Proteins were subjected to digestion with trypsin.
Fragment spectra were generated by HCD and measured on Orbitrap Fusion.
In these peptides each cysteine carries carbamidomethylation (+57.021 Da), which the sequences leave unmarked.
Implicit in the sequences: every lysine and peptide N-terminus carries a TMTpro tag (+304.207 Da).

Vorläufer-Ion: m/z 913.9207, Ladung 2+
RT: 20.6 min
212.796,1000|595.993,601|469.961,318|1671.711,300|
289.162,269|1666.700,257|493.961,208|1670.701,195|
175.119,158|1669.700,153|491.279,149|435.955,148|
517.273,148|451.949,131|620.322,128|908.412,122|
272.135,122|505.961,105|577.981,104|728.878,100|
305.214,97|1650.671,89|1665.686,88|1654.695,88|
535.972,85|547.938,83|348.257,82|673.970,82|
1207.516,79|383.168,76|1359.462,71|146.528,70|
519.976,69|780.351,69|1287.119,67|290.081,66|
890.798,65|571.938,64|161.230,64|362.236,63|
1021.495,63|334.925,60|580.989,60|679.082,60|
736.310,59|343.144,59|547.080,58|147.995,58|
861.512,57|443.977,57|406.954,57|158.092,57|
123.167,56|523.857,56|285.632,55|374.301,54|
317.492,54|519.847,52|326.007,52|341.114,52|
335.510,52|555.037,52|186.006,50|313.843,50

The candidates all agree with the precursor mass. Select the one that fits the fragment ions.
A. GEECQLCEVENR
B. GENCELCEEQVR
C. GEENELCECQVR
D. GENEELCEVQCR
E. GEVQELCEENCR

Selected: A, GEECQLCEVENR. Count the b and y ions that match: 10 for A, 3 for B, 5 for C, 3 for D and 3 for E.

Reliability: 0.99
Ions assigned:
y1-NH3: 158.092
y1: 175.119
y2-NH3: 272.135
y2: 289.162
intact tag: 305.214
b1: 362.236
b2: 491.279
y4: 517.273
b3: 620.322
b4: 780.351
b5: 908.412
b6: 1021.495
y9: 1207.516